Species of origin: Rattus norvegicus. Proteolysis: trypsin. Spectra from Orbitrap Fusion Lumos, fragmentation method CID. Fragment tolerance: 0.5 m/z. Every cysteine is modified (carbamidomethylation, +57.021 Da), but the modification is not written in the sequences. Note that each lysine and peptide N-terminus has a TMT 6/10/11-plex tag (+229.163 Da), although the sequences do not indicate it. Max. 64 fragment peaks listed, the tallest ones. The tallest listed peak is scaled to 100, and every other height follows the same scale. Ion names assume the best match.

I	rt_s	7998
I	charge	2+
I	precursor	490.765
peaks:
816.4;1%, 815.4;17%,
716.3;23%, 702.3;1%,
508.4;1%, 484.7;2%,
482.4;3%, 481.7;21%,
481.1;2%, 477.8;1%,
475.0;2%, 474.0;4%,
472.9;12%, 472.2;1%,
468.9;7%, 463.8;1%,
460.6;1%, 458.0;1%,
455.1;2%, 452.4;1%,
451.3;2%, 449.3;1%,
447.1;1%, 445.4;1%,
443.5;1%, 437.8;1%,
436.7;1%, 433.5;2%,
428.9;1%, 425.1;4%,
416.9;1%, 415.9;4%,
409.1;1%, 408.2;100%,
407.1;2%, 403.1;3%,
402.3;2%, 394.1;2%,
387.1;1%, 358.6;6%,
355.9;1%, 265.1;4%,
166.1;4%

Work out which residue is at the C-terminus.
F = phenylalanine.

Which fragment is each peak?
166.1 y1 | 265.1 y2 | 481.7 parent-H2O²⁺ | 716.3 b6 | 815.4 b7 | 816.4 b7 M+1

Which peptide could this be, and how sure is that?
1) GAASAEVF | 0.98

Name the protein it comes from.
Phosphopantothenate--cysteine ligase (Ppcs, D4A6X7), residues 66 to 73.